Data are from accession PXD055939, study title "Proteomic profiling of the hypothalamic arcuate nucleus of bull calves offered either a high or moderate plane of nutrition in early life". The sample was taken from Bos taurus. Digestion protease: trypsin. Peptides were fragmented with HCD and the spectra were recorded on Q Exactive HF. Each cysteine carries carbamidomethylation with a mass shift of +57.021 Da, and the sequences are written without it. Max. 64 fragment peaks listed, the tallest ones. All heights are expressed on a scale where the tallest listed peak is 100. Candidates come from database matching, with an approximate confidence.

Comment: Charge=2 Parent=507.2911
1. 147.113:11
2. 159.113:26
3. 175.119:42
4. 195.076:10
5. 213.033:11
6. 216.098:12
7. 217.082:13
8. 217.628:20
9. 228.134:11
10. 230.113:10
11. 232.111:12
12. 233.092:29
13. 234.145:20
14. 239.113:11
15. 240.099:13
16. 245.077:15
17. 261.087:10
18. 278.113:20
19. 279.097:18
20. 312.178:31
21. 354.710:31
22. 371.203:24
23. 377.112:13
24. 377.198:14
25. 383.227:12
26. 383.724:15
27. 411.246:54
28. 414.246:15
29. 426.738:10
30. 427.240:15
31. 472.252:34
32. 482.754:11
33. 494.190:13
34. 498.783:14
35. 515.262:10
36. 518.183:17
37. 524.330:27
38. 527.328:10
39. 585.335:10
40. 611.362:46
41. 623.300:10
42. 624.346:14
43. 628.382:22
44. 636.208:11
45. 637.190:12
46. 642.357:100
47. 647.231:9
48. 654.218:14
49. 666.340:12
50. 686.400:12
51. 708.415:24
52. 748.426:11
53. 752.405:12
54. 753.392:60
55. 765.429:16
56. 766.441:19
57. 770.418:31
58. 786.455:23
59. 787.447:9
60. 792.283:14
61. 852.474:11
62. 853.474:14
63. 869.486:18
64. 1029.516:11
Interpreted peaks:
| m/z | ion |
|---|---|
| 175.119 | y1 +R |
| 414.246 | y4 +AAP |
| 527.328 | y5 +I |
| 628.382 | y6 +T |
| 786.455 | y8 +SA |
| 228.134 | b2 +LN |
| 611.362 | y6-NH3 |
| 498.783 | precursor-NH3^2 |
Plausible peptides:
1) LNSATIAAPR (moderate, 70%)
Measured neutral mass: 1012.568 Da